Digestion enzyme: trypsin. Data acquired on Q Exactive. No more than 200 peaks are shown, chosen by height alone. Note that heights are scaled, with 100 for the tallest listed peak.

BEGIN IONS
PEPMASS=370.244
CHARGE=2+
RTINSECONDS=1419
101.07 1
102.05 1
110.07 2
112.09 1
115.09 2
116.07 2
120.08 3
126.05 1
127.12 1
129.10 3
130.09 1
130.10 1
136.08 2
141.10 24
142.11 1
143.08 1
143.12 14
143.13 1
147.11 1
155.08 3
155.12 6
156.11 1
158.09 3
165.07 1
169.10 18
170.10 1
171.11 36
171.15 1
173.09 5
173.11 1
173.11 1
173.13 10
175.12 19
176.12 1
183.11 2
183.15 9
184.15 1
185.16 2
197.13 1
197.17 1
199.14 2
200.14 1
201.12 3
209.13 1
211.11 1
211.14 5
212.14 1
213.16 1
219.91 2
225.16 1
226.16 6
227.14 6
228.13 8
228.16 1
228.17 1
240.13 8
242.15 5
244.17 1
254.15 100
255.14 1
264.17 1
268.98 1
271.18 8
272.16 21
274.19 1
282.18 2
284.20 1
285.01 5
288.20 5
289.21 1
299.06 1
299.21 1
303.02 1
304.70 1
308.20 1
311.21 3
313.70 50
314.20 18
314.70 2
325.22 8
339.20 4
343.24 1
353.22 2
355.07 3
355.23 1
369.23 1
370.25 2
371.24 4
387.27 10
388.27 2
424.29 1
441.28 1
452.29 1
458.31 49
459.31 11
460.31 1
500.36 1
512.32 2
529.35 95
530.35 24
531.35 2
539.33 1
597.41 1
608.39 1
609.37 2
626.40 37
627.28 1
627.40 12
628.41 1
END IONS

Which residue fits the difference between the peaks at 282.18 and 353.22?
Delta = 71.04; match: alanine (A) (residue mass 71.04).

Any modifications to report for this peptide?
No, there is none to report.

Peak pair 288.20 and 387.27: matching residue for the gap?
Spacing 99.07 -> valine (V), residue mass 99.07.

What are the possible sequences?
LPAAVLR - firm

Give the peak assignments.
529.35 is y_5, 313.70 is y_6²⁺, 458.31 is y_4, 626.40 is y_6, 171.11 is int AV, 530.35 is y_5+i, 141.10 is int PA-CO, 175.12 is y_1, 169.10 is int PA, 314.20 is y_6²⁺+i, 143.12 is int AV-CO, 627.40 is y_6+i, 459.31 is y_4+i, 387.27 is y_3, 183.15 is a_2, 325.22 is a_4, 240.13 is int PAA, 271.18 is y_2-NH3, 211.14 is b_2, 242.15 is int AAV, 288.20 is y_2, 339.20 is int PAAV, 158.09 is y_1-NH3, 370.25 is prec²⁺, 185.16 is int VL-CO, 353.22 is b_4, 282.18 is b_3, 531.35 is y_5+2i, 314.70 is y_6²⁺+2i, 388.27 is y_3+i, 115.09 is int AA-CO, 609.37 is y_6-NH3, 512.32 is y_5-NH3, 441.28 is y_4-NH3, 142.11 is int PA-CO+i, 213.16 is int VL, 170.10 is int PA+i, 628.41 is y_6+2i, 143.08 is int AA, 355.23 is int AAVL, 424.29 is a_5, 112.09 is immonium R-NH3, 460.31 is y_4+2i, 452.29 is b_5, 176.12 is y_1+i, 289.21 is y_2+i, 184.15 is a_2+i, 284.20 is int AVL, 264.17 is b_3-H2O

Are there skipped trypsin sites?
None were missed.